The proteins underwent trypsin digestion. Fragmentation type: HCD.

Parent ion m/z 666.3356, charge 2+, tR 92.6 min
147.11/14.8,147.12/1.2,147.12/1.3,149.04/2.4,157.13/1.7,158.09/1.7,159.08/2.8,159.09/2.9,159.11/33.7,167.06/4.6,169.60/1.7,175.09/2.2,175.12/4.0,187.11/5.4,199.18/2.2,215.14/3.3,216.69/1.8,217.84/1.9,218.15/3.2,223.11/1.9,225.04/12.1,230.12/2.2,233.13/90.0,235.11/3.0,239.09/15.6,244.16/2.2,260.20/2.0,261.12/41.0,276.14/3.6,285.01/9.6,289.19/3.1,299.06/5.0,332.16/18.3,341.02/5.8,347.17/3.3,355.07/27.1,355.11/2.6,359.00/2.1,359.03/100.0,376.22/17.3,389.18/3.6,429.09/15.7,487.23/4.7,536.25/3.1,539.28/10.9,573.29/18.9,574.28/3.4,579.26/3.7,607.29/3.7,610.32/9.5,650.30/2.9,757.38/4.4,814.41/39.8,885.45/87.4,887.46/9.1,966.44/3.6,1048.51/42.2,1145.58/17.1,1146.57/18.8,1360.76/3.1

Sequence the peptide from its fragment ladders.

Given a precursor m/z of 666.3356 and a charge of 2+, the neutral mass equals 1330.657 Da.

y ladder from the C-terminus, baseline water + proton = 19.018:
y1 147.11: +128.09 = K
y2 218.15: +71.04 = A
y3 289.19: +71.04 = A
y4 376.22: +87.03 = S
y5 539.28: +163.06 = Y
y6 610.32: +71.04 = A
y7 757.38: +147.06 = F
y8 814.41: +57.03 = G
y9 885.45: +71.04 = A
y10 1048.51: +163.06 = Y
Step from the last y ion to MH+: 283.15 = a gap (residues unknown)

The steps fix (283.15 Da)YAGFAYSAAK, where a mass stands for residues that they leave open.

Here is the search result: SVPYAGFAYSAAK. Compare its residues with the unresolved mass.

Gap 283.15 -> SVP (283.153)
Total: 1330.656 Da calculated, 1330.657 Da from the precursor.

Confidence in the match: secure, 99%
Explained peaks: 147.11 (y1); 218.15 (y2); 289.19 (y3); 376.22 (y4); 539.28 (y5); 610.32 (y6); 757.38 (y7); 814.41 (y8); 885.45 (y9); 1048.51 (y10); 573.29 (y11++); 187.11 (b2); 159.11 (a2); 159.08 (int(SA)); 230.12 (int(SAA)); 233.13 (int(PY-CO)); 235.11 (int(YA)); 261.12 (int(PY)); 276.14 (int(AGF)); 332.16 (int(PYA)); 347.17 (int(AGFA)); 389.18 (int(PYAG)); 536.25 (int(PYAGF)); 607.29 (int(PYAGFA))